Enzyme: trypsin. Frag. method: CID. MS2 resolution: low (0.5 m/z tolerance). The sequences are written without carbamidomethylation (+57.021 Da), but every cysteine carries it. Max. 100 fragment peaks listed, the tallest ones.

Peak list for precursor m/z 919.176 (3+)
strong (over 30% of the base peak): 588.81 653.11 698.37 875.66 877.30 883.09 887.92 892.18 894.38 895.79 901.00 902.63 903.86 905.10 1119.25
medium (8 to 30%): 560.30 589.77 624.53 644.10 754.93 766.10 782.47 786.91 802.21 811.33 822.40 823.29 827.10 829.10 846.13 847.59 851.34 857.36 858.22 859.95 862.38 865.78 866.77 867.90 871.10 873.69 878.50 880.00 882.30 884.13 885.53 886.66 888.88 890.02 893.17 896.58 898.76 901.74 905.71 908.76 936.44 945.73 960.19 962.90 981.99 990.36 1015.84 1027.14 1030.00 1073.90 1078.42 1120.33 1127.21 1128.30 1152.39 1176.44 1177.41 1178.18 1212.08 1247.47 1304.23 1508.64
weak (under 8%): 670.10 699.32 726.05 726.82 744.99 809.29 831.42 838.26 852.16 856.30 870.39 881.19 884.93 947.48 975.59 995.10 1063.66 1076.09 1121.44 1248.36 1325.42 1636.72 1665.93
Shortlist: not identified
Precursor neutral mass: 2754.506 Da